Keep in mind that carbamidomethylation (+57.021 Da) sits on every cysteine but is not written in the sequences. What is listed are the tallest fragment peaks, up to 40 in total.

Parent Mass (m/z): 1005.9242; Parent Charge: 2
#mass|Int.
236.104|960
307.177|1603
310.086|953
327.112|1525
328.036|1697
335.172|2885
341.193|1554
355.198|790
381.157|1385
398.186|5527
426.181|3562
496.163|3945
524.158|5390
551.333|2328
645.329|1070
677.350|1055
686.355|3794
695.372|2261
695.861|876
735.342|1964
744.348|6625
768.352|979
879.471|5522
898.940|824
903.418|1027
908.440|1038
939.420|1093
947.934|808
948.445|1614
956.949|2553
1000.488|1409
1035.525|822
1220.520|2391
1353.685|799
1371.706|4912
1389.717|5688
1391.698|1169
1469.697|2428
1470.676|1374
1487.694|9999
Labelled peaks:
mz,ion
327.112,b3-H3PO4
328.036,b2
341.193,y3
355.198,internal PGLS
426.181,b4-H3PO4
496.163,a4
524.158,b4
551.333,y5
695.372,y7
735.342,y15-H2O^2
744.348,y15^2
879.471,y9
956.949,precursor-H3PO4^2
1035.525,y11-H3PO4
1220.520,y12
1389.717,y15-H3PO4
1469.697,y15-H2O
1470.676,y15-NH3
1487.694,y15
Possible identities:
- CS(ph)PVPGLSSS(ph)PSGSPLHGK (prob. 0.80)
- CS(ph)PVPGLSS(ph)SPSGSPLHGK (prob. 0.10)
- CS(ph)PVPGLS(ph)SSPSGSPLHGK (prob. 0.10)
The peaks do not settle the modification site.
From protein: BCAS3 microtubule associated cell migration factor (BCAS3, Q9H6U6) | Position in protein: 479-497 | Species: Homo sapiens | Neutral mass: 2009.834 Da

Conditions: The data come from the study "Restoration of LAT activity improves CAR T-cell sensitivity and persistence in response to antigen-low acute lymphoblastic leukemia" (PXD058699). Species of origin: Homo sapiens. Experimental condition: strain: Jurkat (CD22BBz CAR clone) co-incubated with NALM6; material: cells; time: 15 min co-incubation; extract: phosphopeptides (TiO2 and Fe-NTA enrichment); fraction: high pH fraction 5. Digestion protease: trypsin. The fragmentation method was HCD, and the measurements were made on Q Exactive HF-X.